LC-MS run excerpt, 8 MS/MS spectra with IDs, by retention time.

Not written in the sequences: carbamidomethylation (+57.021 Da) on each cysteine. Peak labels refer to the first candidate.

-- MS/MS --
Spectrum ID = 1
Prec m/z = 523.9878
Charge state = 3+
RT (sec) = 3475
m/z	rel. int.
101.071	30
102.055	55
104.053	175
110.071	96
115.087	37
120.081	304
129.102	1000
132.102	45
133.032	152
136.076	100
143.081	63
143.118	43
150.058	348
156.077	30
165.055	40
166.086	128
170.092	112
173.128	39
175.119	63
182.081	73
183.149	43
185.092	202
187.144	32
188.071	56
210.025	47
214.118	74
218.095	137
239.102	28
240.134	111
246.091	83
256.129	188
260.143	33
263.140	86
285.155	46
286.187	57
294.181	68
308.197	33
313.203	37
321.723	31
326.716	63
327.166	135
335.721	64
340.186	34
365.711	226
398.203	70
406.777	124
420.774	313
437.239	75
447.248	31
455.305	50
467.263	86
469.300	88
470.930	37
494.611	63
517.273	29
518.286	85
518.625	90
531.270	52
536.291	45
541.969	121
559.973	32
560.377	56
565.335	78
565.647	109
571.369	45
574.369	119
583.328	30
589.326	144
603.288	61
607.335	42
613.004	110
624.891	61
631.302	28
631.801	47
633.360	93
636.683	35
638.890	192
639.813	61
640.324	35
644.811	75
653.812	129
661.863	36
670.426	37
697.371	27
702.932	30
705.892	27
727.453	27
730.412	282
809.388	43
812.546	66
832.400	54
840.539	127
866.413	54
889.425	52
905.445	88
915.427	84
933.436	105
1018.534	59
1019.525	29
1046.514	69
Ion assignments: [(166.086, "y1"), (294.181, "y2"), (633.360, "y5"), (730.412, "y6"), (365.711, "y6^2"), (571.369, "b5"), (286.187, "b5^2"), (335.721, "b6^2"), (727.453, "b7"), (840.539, "b8"), (420.774, "b8^2"), (469.300, "b9^2"), (574.369, "b11^2"), (638.890, "b12^2"), (702.932, "b13^2"), (260.143, "y4-NH3^2"), (326.716, "b6-H2O^2"), (812.546, "a8"), (308.197, "internal LPP"), (340.186, "internal PLE"), (437.239, "internal PPLE"), (565.335, "internal PPLEK"), (102.055, "Imm-E"), (120.081, "Imm-F")]
Ranking: {"GRKTKVGLPPLEKF": "99%"}
Elemental formula: C73H124N20O18 | Theoretical neutral mass: 1568.9402 Da | Precursor neutral mass: 1568.942 Da | Cleavage: one end was not made by the enzyme

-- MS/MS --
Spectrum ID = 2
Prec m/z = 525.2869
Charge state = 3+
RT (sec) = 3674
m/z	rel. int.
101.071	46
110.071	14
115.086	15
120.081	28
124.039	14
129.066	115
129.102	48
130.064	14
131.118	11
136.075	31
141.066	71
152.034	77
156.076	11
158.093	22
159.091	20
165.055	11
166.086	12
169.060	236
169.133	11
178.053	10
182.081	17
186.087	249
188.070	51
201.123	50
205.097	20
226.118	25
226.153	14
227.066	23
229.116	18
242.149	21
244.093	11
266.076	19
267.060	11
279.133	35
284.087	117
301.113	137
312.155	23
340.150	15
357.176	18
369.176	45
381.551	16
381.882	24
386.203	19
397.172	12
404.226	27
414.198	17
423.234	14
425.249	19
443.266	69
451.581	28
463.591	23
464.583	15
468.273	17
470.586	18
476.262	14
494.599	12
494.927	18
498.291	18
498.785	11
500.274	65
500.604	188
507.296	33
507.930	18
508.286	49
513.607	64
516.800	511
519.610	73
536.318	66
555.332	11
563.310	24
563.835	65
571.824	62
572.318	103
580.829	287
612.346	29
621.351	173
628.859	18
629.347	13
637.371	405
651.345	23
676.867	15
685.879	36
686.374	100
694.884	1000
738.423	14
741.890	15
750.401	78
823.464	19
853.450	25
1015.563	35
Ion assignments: [(166.086, "y1"), (423.234, "y3"), (536.318, "y4"), (651.345, "y5"), (404.226, "y6^2"), (468.273, "y7^2"), (516.800, "y8^2"), (580.829, "y9^2"), (637.371, "y10^2"), (425.249, "y10^3"), (694.884, "y11^2"), (463.591, "y11^3"), (186.087, "b2"), (301.113, "b3"), (414.198, "b4"), (1015.563, "y8-NH3"), (508.286, "y8-NH3^2"), (571.824, "y9-H2O^2"), (572.318, "y9-NH3^2"), (628.859, "y10-NH3^2"), (685.879, "y11-H2O^2"), (686.374, "y11-NH3^2"), (750.401, "y12-NH3^2"), (169.060, "b2-NH3"), (284.087, "b3-NH3"), (397.172, "b4-NH3"), (158.093, "a2"), (386.203, "a4"), (519.610, "precursor-NH3^3"), (201.123, "internal DI-CO"), (226.118, "internal QP"), (226.153, "internal PK"), (229.116, "internal DI"), (242.149, "internal IQ"), (244.093, "internal QD"), (357.176, "internal QDI"), (101.071, "Imm-Q"), (120.081, "Imm-F")]
Ranking: {"GQDIQPKRDLTRF": "99%"}
Elemental formula: C68H112N22O21 | Theoretical neutral mass: 1572.8372 Da | Precursor neutral mass: 1572.839 Da | Cleavage: one end was not made by the enzyme

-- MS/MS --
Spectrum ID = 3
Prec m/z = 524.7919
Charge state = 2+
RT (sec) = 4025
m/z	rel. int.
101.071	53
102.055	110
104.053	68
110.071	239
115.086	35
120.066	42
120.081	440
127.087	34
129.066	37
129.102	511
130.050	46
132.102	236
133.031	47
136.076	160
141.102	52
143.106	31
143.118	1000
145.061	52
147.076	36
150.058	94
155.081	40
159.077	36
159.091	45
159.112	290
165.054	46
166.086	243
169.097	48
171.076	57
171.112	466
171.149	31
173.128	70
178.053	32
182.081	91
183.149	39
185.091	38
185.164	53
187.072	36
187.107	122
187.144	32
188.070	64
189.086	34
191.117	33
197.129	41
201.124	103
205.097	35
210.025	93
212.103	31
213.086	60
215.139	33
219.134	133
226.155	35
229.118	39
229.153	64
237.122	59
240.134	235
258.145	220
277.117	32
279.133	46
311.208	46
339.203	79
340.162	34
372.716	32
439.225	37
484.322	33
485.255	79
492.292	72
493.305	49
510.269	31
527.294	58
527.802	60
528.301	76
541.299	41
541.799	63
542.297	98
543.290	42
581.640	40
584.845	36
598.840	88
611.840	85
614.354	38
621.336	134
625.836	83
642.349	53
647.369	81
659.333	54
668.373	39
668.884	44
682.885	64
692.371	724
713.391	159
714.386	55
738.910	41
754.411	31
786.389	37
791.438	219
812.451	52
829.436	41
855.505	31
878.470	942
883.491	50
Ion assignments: [(166.086, "y1"), (237.122, "y2"), (492.292, "y4"), (621.336, "y5"), (692.371, "y6"), (791.438, "y7"), (878.470, "y8"), (171.112, "b2"), (258.145, "b3"), (713.391, "b7"), (883.491, "b9"), (240.134, "b3-H2O"), (339.203, "b4-H2O"), (143.118, "a2"), (855.505, "a9"), (159.112, "internal VS-CO"), (169.097, "internal VS-H2O"), (187.107, "internal VS"), (102.055, "Imm-E"), (120.081, "Imm-F")]
Ranking: {"AVSVAERVAF": "99%"}
Elemental formula: C47H77N13O14 | Theoretical neutral mass: 1047.5713 Da | Precursor neutral mass: 1047.569 Da | Cleavage: one end was not made by the enzyme

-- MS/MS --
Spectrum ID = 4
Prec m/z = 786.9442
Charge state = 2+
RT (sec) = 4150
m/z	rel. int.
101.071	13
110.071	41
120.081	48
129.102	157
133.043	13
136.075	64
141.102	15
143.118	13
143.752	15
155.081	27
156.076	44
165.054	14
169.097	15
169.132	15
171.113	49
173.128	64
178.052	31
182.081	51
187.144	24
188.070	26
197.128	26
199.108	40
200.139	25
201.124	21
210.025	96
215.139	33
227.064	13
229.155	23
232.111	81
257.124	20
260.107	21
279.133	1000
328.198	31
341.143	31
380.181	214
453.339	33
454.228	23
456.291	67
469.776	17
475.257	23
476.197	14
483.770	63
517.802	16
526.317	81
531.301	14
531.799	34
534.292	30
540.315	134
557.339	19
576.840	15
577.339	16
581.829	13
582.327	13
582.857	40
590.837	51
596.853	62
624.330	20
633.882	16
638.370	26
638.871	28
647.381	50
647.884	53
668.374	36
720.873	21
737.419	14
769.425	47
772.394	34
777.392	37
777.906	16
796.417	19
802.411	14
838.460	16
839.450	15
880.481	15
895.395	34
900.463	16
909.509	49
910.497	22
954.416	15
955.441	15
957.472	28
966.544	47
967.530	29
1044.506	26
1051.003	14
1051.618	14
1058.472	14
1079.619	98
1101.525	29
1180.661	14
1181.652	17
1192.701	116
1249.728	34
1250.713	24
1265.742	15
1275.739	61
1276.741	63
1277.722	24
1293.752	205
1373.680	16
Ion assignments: [(182.081, "y1"), (279.133, "y2"), (380.181, "y3"), (200.139, "b2"), (328.198, "b4"), (456.291, "b5"), (668.374, "b7"), (909.509, "b9"), (966.544, "b10"), (483.770, "b10^2"), (1079.619, "b11"), (540.315, "b11^2"), (1192.701, "b12"), (596.853, "b12^2"), (1293.752, "b13"), (647.381, "b13^2"), (475.257, "y4-H2O"), (531.301, "b11-H2O^2"), (531.799, "b11-NH3^2"), (1275.739, "b13-H2O"), (638.370, "b13-H2O^2"), (638.871, "b13-NH3^2"), (1051.618, "a11"), (143.118, "internal IG-CO"), (171.113, "internal IG"), (187.144, "internal IT-CO"), (197.128, "internal IT-H2O"), (199.108, "internal TP"), (215.139, "internal IT"), (341.143, "internal PDQ"), (454.228, "internal PDQI"), (624.330, "internal PDQIGI"), (101.071, "Imm-Q"), (136.075, "Imm-Y"), (647.884, "b13^2 M+1"), (1276.741, "b13-H2O M+1")]
Ranking: {"KAGAKPDQIGIITPY as its M+1 isotope": "99%"}
Elemental formula: C72H118N18O21 | Theoretical neutral mass: 1570.8719 Da | Precursor neutral mass: 1571.874 Da (M+1 peak)

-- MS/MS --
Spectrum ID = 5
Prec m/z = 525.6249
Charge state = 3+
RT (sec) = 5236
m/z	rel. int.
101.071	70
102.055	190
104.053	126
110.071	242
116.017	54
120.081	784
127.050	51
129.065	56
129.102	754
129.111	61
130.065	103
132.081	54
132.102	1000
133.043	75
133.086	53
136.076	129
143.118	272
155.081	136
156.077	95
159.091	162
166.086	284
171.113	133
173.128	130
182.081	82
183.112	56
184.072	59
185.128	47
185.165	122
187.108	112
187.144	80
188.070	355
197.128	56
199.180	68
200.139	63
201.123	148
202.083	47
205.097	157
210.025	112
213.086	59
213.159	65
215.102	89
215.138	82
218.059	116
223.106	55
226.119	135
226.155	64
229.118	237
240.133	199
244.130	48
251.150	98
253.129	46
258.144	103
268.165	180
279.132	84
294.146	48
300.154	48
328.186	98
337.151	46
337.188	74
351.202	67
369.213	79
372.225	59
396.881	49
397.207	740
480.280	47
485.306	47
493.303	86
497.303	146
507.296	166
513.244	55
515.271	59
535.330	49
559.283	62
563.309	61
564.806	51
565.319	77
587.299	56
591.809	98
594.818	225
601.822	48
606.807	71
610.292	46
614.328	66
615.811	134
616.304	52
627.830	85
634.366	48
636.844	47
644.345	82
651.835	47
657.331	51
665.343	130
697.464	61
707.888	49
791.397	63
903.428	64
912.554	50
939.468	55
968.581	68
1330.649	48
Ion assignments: [(132.102, "y1"), (244.130, "b2"), (372.225, "b3"), (485.306, "b4"), (697.464, "b6"), (968.581, "b9"), (564.806, "b10^2"), (636.844, "b12^2"), (665.343, "b13^2"), (226.119, "b2-H2O"), (627.830, "b12-H2O^2"), (133.043, "Imm-C(cam)")]
Ranking: {"KDKIVLDVGCGSGIL as its M+1 isotope": "90%"}
Elemental formula: C68H120N18O22S | Theoretical neutral mass: 1572.8545 Da | Precursor neutral mass: 1573.853 Da (M+1 peak)

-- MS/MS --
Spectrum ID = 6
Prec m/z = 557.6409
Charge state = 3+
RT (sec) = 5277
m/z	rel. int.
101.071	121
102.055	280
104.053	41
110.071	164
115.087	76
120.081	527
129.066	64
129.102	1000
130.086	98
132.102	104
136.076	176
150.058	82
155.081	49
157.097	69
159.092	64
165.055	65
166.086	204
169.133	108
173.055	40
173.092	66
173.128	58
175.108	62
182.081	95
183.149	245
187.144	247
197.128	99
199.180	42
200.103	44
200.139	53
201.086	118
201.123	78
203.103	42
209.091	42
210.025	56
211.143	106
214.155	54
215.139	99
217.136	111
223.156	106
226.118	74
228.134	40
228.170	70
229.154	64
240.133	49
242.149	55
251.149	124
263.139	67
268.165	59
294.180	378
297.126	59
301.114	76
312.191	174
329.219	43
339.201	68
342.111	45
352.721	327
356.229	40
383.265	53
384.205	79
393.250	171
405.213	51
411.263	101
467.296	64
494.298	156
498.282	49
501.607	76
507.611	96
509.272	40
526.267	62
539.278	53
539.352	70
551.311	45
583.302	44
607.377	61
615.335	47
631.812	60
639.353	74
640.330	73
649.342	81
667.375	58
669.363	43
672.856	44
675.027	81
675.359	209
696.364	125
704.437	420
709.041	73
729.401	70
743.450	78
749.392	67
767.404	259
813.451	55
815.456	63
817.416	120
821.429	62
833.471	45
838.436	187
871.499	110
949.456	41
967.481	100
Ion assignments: [(166.086, "y1"), (294.180, "y2"), (393.250, "y3"), (197.128, "y3^2"), (494.298, "y4"), (607.377, "y5"), (704.437, "y6"), (352.721, "y6^2"), (833.471, "y7"), (173.055, "b2"), (301.114, "b3"), (526.267, "b5"), (639.353, "b6"), (696.364, "b7"), (767.404, "b8"), (384.205, "b8^2"), (838.436, "b9"), (967.481, "b10"), (815.456, "y7-H2O"), (749.392, "b8-H2O"), (200.103, "internal GAA"), (242.149, "internal LGA"), (268.165, "internal PLG"), (312.191, "internal PIT"), (329.219, "internal TVK"), (339.201, "internal PLGA"), (467.296, "internal QKPL"), (539.278, "internal PLGAAE"), (539.352, "internal PITVK"), (101.071, "Imm-Q"), (102.055, "Imm-E"), (120.081, "Imm-F")]
Ranking: {"N[+0.9840]GQKPLGAAEPITVKF": "98%"}
Elemental formula: C76H123N19O23 | Theoretical neutral mass: 1669.9039 Da | Precursor neutral mass: 1669.901 Da

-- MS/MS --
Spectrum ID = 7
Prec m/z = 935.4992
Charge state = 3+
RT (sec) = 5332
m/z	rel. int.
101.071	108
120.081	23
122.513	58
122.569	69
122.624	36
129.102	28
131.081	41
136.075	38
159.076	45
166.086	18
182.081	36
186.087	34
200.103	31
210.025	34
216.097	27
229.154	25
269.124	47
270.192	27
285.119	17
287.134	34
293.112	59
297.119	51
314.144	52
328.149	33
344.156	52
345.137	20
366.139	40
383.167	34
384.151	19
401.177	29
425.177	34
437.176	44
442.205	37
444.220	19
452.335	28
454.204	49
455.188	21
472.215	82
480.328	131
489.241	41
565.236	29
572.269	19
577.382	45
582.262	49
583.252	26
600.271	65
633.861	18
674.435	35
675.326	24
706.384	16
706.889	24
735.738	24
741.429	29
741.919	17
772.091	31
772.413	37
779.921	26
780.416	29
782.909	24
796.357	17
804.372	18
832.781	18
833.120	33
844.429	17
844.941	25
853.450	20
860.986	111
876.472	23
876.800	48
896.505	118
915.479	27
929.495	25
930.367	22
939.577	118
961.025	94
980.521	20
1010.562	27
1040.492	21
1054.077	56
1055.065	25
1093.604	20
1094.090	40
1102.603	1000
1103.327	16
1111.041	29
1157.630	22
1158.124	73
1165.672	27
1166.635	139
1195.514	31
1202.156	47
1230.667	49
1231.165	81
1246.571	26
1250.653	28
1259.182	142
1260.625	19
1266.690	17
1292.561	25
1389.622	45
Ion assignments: [(741.429, "y13^2"), (860.986, "y16^2"), (896.505, "y17^2"), (961.025, "y18^2"), (1010.562, "y19^2"), (1054.077, "y20^2"), (1102.603, "y21^2"), (1166.635, "y22^2"), (1202.156, "y23^2"), (1230.667, "y24^2"), (1259.182, "y25^2"), (159.076, "b2"), (287.134, "b3"), (344.156, "b4"), (401.177, "b5"), (472.215, "b6"), (600.271, "b7"), (1093.604, "y21-H2O^2"), (1094.090, "y21-NH3^2"), (1157.630, "y22-H2O^2"), (1158.124, "y22-NH3^2"), (1250.653, "y25-NH3^2"), (269.124, "b3-H2O"), (383.167, "b5-H2O"), (384.151, "b5-NH3"), (454.204, "b6-H2O"), (455.188, "b6-NH3"), (582.262, "b7-H2O"), (583.252, "b7-NH3"), (131.081, "a2"), (444.220, "a6"), (929.495, "precursor-NH3^3"), (186.087, "internal QG"), (200.103, "internal AQ"), (314.144, "internal AQGG"), (101.071, "Imm-Q"), (1231.165, "y24^2 M+1")]
Ranking: {"SAQGGAQPSVEAPAAPRPTATQLTRDLL as its M+1 isotope": "90%"}
Elemental formula: C119H199N37O41 | Theoretical neutral mass: 2802.4624 Da | Precursor neutral mass: 2803.476 Da (M+1 peak)

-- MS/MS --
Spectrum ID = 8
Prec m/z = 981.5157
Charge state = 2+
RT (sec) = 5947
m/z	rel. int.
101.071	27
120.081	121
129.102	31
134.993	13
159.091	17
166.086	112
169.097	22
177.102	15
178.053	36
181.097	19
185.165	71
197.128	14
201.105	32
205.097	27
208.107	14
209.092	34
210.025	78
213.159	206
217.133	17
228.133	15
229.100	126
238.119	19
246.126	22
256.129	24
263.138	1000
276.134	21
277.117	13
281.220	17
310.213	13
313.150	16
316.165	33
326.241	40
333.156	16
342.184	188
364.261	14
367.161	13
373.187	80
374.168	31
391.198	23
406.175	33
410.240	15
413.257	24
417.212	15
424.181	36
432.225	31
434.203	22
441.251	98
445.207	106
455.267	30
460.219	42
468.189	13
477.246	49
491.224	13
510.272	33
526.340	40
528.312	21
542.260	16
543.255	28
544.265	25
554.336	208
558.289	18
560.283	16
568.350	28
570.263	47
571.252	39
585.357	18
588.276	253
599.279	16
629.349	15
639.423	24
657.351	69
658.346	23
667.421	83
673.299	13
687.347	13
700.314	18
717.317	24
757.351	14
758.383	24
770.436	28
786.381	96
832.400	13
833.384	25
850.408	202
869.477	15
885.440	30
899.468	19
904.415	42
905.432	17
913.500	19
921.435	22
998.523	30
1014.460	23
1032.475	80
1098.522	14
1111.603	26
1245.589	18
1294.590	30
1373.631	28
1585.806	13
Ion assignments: [(166.086, "y1"), (263.138, "y2"), (391.198, "y3"), (850.408, "y8"), (213.159, "b2"), (326.241, "b3"), (554.336, "b5"), (667.421, "b6"), (373.187, "y3-H2O"), (374.168, "y3-NH3"), (832.400, "y8-H2O"), (833.384, "y8-NH3"), (185.165, "a2"), (526.340, "a5"), (639.423, "a6"), (169.097, "internal PA"), (177.102, "internal GF-CO"), (201.105, "internal PM-CO"), (205.097, "internal GF"), (229.100, "internal PM"), (238.119, "internal PGT-H2O"), (256.129, "internal PGT"), (276.134, "internal FQ"), (277.117, "internal FE"), (313.150, "internal PGTG"), (316.165, "internal PAF"), (333.156, "internal GFQ"), (342.184, "internal IPM"), (434.203, "internal TGFQ"), (445.207, "internal PAFE"), (455.267, "internal LIPM"), (460.219, "internal PGTGF"), (510.272, "internal PMLPA"), (542.260, "internal PAFEP"), (588.276, "internal PGTGFQ"), (599.279, "internal PAFEPG"), (101.071, "Imm-Q"), (120.081, "Imm-F")]
Ranking: {"VLIPMLPAFEPGTGFQPF as its M+1 isotope": "90%"}
Elemental formula: C96H141N19O23S | Theoretical neutral mass: 1960.0168 Da | Precursor neutral mass: 1961.017 Da (M+1 peak)

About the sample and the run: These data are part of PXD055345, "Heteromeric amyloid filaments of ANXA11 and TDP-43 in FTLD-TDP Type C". Taxonomy: Homo sapiens. Recorded for this sample: material: prefrontal cortex, sarkosyl-insoluble filament extract; clinical group: FTLD-TDP type C; extract: sarkosyl-insoluble, chymotrypsin digest; fraction: 4. Digest: chymotrypsin. Recorded with HCD fragmentation (instrument: Q Exactive Plus).